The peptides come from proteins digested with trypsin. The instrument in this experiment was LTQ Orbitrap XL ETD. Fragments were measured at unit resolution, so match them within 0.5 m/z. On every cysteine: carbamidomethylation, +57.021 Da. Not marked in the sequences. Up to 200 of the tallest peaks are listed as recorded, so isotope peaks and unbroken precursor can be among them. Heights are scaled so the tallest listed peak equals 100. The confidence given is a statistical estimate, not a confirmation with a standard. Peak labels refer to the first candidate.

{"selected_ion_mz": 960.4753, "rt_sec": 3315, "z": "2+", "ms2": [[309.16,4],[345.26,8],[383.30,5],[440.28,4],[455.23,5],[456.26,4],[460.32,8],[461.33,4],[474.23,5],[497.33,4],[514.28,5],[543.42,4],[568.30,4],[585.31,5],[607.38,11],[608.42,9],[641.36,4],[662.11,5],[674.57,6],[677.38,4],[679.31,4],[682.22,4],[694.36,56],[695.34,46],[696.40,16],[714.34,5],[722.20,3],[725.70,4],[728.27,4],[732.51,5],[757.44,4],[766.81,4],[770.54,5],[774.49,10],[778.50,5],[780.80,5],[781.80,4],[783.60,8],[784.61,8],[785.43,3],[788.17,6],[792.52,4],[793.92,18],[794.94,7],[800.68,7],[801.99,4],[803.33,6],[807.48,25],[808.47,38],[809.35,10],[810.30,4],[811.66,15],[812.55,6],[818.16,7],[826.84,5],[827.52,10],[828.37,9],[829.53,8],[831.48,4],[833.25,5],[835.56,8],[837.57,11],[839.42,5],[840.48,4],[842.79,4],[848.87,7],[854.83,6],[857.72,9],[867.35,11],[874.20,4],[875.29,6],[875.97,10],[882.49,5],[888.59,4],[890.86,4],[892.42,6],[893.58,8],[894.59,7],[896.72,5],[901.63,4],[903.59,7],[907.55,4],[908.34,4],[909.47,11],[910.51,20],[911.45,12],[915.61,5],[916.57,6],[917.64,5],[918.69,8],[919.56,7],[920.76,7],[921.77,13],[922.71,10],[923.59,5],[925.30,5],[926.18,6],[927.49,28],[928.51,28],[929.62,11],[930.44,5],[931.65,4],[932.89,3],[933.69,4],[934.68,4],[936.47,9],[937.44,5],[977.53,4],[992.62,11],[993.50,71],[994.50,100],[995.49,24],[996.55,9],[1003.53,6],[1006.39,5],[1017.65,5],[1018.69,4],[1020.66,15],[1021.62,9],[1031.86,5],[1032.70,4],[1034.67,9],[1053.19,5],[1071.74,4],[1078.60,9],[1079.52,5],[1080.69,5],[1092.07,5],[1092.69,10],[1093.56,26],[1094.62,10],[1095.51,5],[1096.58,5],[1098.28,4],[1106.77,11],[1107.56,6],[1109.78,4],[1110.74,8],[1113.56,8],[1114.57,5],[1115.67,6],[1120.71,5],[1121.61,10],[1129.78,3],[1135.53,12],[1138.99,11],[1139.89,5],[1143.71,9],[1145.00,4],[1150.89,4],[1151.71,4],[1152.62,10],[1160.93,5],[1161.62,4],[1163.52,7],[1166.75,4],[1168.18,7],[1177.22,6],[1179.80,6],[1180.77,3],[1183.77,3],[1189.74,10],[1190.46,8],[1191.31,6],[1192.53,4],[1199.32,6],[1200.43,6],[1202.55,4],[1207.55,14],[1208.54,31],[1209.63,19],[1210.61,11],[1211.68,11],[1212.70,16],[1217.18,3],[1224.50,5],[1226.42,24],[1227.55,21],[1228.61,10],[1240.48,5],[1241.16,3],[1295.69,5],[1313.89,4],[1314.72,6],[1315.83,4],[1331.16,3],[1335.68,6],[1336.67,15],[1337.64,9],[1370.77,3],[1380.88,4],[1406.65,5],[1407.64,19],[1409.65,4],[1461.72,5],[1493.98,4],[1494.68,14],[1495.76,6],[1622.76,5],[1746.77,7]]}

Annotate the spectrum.
ion	m/z
y3 +AVR	345.26
y4 +D	460.32
y5 +F	607.38
y6 +S	694.36
y7 +I	807.48
y8 +E	936.47
y9 +G	993.50
y10 +V	1092.69
y11 +D	1207.55
y12 +Q	1335.68
y13 +A	1406.65
y15^2+ +QS	811.66
b5	514.28
b6 +A	585.31
b8 +QD	828.37
b9 +V	927.49
b11 +GE	1113.56
b6-NH3	568.30
b9-H2O	909.47
b9-NH3	910.51
b12-H2O	1208.54
b13-H2O	1295.69
b9-NH3 isotope	911.45
y8 isotope	937.44
b11 isotope	1114.57
b12-H2O isotope	1209.63

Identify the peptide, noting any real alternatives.
GLQQSAQDVGEISFDAVR
Probability: 0.99

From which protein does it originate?
Inosine-5'-monophosphate dehydrogenase (C4B63_157g32, A0A2V2UN67), residues 457 to 474.

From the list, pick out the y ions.
y3, y4, y5, y6, y7, y8, y9, y10, y11, y12, y13 and y15.